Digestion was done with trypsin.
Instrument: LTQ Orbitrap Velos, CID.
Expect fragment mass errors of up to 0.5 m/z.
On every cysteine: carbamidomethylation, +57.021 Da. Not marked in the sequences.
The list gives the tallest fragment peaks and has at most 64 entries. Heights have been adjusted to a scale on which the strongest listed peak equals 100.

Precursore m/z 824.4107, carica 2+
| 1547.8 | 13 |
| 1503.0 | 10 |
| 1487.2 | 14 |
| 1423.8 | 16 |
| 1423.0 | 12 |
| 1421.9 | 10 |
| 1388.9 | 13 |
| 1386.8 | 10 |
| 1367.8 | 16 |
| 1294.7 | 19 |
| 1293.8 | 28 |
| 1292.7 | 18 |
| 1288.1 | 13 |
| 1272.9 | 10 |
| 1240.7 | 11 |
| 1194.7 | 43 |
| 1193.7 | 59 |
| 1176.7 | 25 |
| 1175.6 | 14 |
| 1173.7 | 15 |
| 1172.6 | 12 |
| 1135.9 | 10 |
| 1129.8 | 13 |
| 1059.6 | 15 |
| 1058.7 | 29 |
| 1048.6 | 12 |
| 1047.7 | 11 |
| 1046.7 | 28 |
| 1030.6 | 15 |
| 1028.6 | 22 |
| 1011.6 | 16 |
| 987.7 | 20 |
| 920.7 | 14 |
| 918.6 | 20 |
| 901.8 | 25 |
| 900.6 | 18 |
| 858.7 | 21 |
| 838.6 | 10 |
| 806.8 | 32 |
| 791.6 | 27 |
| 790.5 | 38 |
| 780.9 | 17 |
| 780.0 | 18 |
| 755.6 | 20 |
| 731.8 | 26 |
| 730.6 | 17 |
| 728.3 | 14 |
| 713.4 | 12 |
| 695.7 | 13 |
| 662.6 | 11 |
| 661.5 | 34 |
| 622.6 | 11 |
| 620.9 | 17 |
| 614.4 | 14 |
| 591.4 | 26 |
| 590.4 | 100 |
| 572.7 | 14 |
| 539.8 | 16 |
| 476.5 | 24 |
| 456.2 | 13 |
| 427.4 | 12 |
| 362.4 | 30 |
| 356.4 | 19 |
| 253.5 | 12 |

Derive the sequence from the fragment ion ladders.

Converting the precursor at m/z 824.4107 (2+) to neutral mass gives 1646.807 Da.

y ions in order from the C-terminus, measured from water plus a proton (19.018):
y ion 362.4: +343.4 = a gap, left open
y ion 476.5: +114.1 = N
y ion 590.4: +113.9 = N
y ion 661.5: +71.1 = A
y ion 790.5: +129.0 = E
y ion 918.6: +128.1 = K/Q
y ion 1046.7: +128.1 = K/Q
y ion 1193.7: +147.0 = a mass that would fit F, or M(+15.99)
y ion 1292.7: +99.0 = V
y ion 1421.9: +129.2 = E
Subtracting the last y ion from MH+: 225.9 = tentatively E + P, or L/I + L/I, order unknown

b ions: N-terminus first, starting mass one proton (1.007):
b ion 356.4: +355.4 = a gap, left open
b ion 730.6: +374.2 = a gap, left open
b ion 858.7: +128.1 = K/Q
b ion 987.7: +129.0 = E
b ion 1058.7: +71.0 = A
b ion 1172.6: +113.9 = N

That gives [225.9 Da]EV[147.0 Da](K/Q)(K/Q)EANN[343.4 Da]; these steps do not settle the rest.

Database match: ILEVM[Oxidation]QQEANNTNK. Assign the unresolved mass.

The gap of 225.9 is IL, calculated 226.168.
The gap of 147.0 is M[Oxidation], calculated 147.035.
The gap of 343.4 is TNK, calculated 343.186.
Whole peptide: calculated 1646.793 Da, measured 1646.807.

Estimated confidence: very high, 99%
Marked peaks:
y5 590.4
y10 1193.7
y10 M+1 1194.7
y7 790.5
y6 661.5
y3 362.4
b9 1058.7
y9 1046.7
y5 M+1 591.4
y4 476.5
b7 858.7
y8 918.6
b8 987.7
b3 356.4
y8-H2O 900.6
y11 1292.7
b6 730.6
b9 M+1 1059.6
b10 1172.6
a4 427.4
b6-NH3 713.4
y6 M+1 662.6
y9 M+1 1047.7
y12 1421.9